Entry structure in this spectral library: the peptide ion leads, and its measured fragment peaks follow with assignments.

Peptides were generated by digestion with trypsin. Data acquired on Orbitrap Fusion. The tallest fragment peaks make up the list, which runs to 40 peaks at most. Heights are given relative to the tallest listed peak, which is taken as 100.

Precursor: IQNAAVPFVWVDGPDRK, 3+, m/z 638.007
* 159.091 <10.5> (immonium W)
* 173.426 <71.9>
* 185.164 <24.5>
* 186.087 <16.1>
* 207.112 <12.2>
* 215.138 <12.6>
* 225.122 <16.5> (b2-17)
* 233.164 <10.2>
* 242.149 <30.7> (b2)
* 257.118 <46.3>
* 328.150 <79.1>
* 356.192 <18.7> (b3)
* 368.155 <12.5>
* 441.235 <26.7>
* 548.318 <10.6>
* 570.275 <10.4>
* 572.314 <41.6> (y5)
* 628.329 <11.6>
* 634.341 <20.7>
* 658.342 <67.6> (y11^2)
* 661.402 <10.2>
* 687.343 <26.5> (y6)
* 705.377 <40.1>
* 707.874 <16.8> (y12^2)
* 735.875 <26.0>
* 743.392 <11.9> (y13^2)
* 744.377 <11.4>
* 776.413 <18.9>
* 785.405 <20.9>
* 786.410 <21.4> (y7)
* 816.401 <12.8>
* 834.419 <100.0>
* 849.450 <10.8>
* 891.460 <12.0> (y16-17^2)
* 947.504 <43.3>
* 972.486 <32.7> (y8)
* 1018.535 <16.2>
* 1061.558 <15.4>
* 1071.543 <10.5> (y9)
* 1315.677 <86.6> (y11)
Match probability: 99%

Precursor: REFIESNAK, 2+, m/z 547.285
* 129.102 <27.4> (y1-18)
* 130.086 <13.2> (y1-17)
* 147.112 <33.5> (y1)
* 173.450 <9.5>
* 200.138 <9.1> (y2-18)
* 217.081 <6.3>
* 218.149 <28.5> (y2)
* 232.139 <51.5>
* 330.165 <12.1> (internal IES)
* 331.233 <8.6>
* 391.127 <6.3>
* 401.202 <6.1>
* 419.223 <9.2> (y4)
* 438.252 <12.4>
* 444.219 <100.0>
* 447.256 <9.9>
* 459.696 <6.4>
* 461.243 <12.5>
* 468.209 <8.9>
* 494.733 <11.0>
* 511.724 <6.5>
* 515.250 <6.5>
* 538.251 <6.7>
* 538.771 <28.6> (p-17^2)
* 543.288 <26.7>
* 632.251 <6.7>
* 636.371 <12.2>
* 650.271 <7.9>
* 671.344 <8.3>
* 672.351 <11.3>
* 675.344 <22.1> (b5)
* 762.375 <10.2> (b6)
* 786.374 <17.9>
* 787.376 <20.9>
* 788.379 <30.1>
* 850.393 <8.1>
* 876.419 <22.7> (b7)
* 919.458 <14.0> (a8)
* 947.454 <19.0> (b8)
* 965.468 <8.0>
Match probability: 98%

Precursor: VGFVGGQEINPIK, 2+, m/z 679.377
* 120.080 <39.7> (immonium F)
* 147.112 <5.0> (y1)
* 157.097 <4.2> (b2)
* 177.102 <2.4> (internal GF-28)
* 183.149 <2.2> (internal PI-28)
* 205.097 <3.4> (internal GF)
* 209.103 <1.9>
* 211.144 <2.1> (internal PI)
* 219.149 <13.1> (internal FV-28)
* 247.143 <4.0> (internal FV)
* 259.144 <11.7>
* 304.165 <50.9> (b3)
* 325.186 <1.7> (internal INP)
* 333.191 <2.4>
* 357.249 <20.0> (y3)
* 361.187 <4.7> (internal GFVG)
* 372.151 <2.0> (internal GGQE)
* 375.239 <18.2> (a4)
* 403.234 <5.7> (b4)
* 432.260 <3.6> (a5)
* 454.269 <2.4> (y4-17)
* 460.256 <2.1> (b5)
* 471.292 <12.0> (y4)
* 519.798 <1.6>
* 527.797 <6.3> (y10^2)
* 584.376 <5.8> (y5)
* 599.280 <2.3>
* 601.329 <3.4> (y11^2)
* 670.366 <1.6> (p-18^2)
* 713.418 <8.6> (y6)
* 774.382 <1.7> (b8)
* 824.449 <1.9> (y7-17)
* 841.477 <5.2> (y7)
* 887.463 <2.4> (b9)
* 898.498 <22.3> (y8)
* 938.494 <3.1> (y9-17)
* 955.519 <100.0> (y9)
* 1001.503 <2.9> (b10)
* 1054.586 <23.0> (y10)
* 1258.675 <3.7> (y12)
Match probability: 99%

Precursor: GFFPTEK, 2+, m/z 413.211
* 120.081 <100.0> (immonium F)
* 129.102 <7.4> (y1-18)
* 130.086 <3.0> (y1-17)
* 136.075 <1.7>
* 144.102 <3.0>
* 147.113 <6.9> (y1)
* 171.113 <1.8> (internal PT-28)
* 175.119 <1.4>
* 177.102 <93.2> (a2)
* 181.097 <3.1> (internal PT-18)
* 199.107 <3.6> (internal PT)
* 205.097 <17.6> (b2)
* 217.133 <4.8> (internal FP-28)
* 231.097 <1.3> (internal TE)
* 237.631 <6.3> (y4^2)
* 240.134 <3.4>
* 245.128 <4.7> (internal FP)
* 258.145 <9.6> (y2-18)
* 267.149 <3.3>
* 276.155 <12.4> (y2)
* 279.149 <1.6>
* 290.171 <1.3>
* 307.144 <2.8>
* 310.140 <6.4> (internal PTE-18)
* 311.166 <7.9> (y5^2)
* 328.152 <5.9> (internal PTE)
* 346.169 <4.2>
* 352.167 <1.7> (b3)
* 359.192 <4.7> (y3-18)
* 369.176 <1.5>
* 377.203 <13.6> (y3)
* 387.187 <7.0>
* 438.234 <1.8>
* 456.245 <12.1> (y4-18)
* 457.202 <1.3>
* 474.255 <59.2> (y4)
* 493.229 <2.6>
* 579.335 <1.5>
* 603.312 <9.3> (y5-18)
* 621.322 <44.8> (y5)
Match probability: 99%

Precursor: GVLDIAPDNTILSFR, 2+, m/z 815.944
* 136.075 <3.0>
* 157.097 <6.0> (b2)
* 173.427 <13.8>
* 175.118 <2.9> (y1)
* 201.123 <4.8> (internal LS)
* 225.160 <3.4>
* 228.134 <2.5>
* 229.118 <5.6> (internal LD)
* 270.181 <6.3> (b3)
* 296.196 <2.5>
* 313.223 <2.6>
* 341.218 <3.0>
* 342.202 <3.4> (internal LDI)
* 357.176 <3.7>
* 385.208 <19.5> (b4)
* 409.218 <3.9> (y3)
* 410.236 <2.5>
* 428.253 <2.6>
* 438.233 <2.9>
* 453.270 <2.6>
* 456.246 <16.6>
* 470.294 <5.8> (a5)
* 498.293 <6.2> (b5)
* 522.303 <4.1> (y4)
* 524.310 <3.6>
* 531.781 <6.7> (y9^2)
* 541.335 <5.0> (a6)
* 567.299 <3.6> (y10^2)
* 569.330 <7.7> (b6)
* 763.412 <2.9>
* 850.471 <8.8> (y7)
* 915.489 <5.6>
* 965.498 <4.0> (y8)
* 1045.532 <3.0> (y9-17)
* 1051.506 <2.4>
* 1062.557 <100.0> (y9)
* 1133.594 <49.7> (y10)
* 1230.633 <2.7>
* 1246.680 <9.5> (y11)
* 1361.705 <6.1> (y12)
Match probability: 99%